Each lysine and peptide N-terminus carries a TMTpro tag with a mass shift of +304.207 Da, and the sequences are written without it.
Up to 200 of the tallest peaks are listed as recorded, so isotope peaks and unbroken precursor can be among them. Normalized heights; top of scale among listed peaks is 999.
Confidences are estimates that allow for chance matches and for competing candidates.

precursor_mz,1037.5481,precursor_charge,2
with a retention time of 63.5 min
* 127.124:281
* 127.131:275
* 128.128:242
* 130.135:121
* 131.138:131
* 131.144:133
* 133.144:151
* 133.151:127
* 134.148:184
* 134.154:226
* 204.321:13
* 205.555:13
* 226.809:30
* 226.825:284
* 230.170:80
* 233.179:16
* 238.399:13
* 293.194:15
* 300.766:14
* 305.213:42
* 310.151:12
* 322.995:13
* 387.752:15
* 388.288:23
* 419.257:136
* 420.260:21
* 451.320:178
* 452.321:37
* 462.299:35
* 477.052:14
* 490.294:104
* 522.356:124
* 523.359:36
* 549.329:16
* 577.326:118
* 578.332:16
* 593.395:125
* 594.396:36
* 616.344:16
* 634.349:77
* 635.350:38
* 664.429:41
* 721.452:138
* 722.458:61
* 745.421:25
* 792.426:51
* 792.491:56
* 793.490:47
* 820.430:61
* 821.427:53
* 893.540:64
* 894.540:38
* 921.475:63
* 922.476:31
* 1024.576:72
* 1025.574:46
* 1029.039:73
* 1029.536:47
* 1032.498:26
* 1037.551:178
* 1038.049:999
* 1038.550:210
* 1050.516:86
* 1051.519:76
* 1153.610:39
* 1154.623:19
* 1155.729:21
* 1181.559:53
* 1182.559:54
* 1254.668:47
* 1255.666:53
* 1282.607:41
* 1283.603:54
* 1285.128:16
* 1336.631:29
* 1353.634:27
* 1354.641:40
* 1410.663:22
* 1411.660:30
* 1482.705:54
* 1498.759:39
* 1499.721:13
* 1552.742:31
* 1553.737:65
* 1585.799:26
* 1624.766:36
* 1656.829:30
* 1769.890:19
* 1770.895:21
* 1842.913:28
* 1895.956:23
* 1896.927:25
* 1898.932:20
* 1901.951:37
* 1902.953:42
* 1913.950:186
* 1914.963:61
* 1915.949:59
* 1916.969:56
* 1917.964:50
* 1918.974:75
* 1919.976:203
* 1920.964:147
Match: NASGWTEMTAGAAAK 0.99
Molecular formula: C77[13C]14H146N20[15N]4O28S
Theoretical neutral mass: 2073.0810 Da
Precursor mass error: +0.3 ppm
Matched intensity: 60%
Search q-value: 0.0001
Protein: NADH dehydrogenase I chain G (nuoG, Q6MIR8)
Residues: 259-273
Marked peaks:
127.124  reporter ion
127.131  reporter ion
128.128  reporter ion
130.135  reporter ion
131.138  reporter ion
131.144  reporter ion
133.144  reporter ion
133.151  reporter ion
134.148  reporter ion
134.154  reporter ion
305.213  whole tag
419.257  b1
420.260  b1 iso1
451.320  y1
452.321  y1 iso1
462.299  a2
490.294  b2
522.356  y2
523.359  y2 iso1
549.329  a3
577.326  b3
578.332  b3 iso1
593.395  y3
594.396  y3 iso1
634.349  b4
635.350  b4 iso1
664.429  y4
721.452  y5
722.458  y5 iso1
792.426  a5
792.491  y6
793.490  y6 iso1
820.430  b5
821.427  b5 iso1
893.540  y7
894.540  y7 iso1
921.475  b6
922.476  b6 iso1
1024.576  y8
1025.574  y8 iso1
1029.039  precursor-NH3²⁺
1029.536  precursor-NH3²⁺ iso1
1032.498  b7-H2O
1037.551  precursor²⁺
1050.516  b7
1051.519  b7 iso1
1153.610  y9
1154.623  y9 iso1
1181.559  b8
1182.559  b8 iso1
1254.668  y10
1255.666  y10 iso1
1282.607  b9
1283.603  b9 iso1
1353.634  b10
1354.641  b10 iso1
1410.663  b11
1411.660  b11 iso1
1552.742  b13

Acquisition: Sample organism: Bdellovibrio bacteriovorus HD100. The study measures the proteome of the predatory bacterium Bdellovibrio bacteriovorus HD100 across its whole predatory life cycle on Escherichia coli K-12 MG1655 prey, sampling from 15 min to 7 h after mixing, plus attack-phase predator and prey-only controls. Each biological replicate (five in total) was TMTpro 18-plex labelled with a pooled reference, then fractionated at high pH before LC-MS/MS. Conditions of this sample: strain: HD100 and K-12 MG1655; material: cell pellet; genotype: wild type; medium: Ca/HEPES buffer. Proteolytic enzyme: trypsin. The mass spectrometer was Orbitrap Fusion Lumos.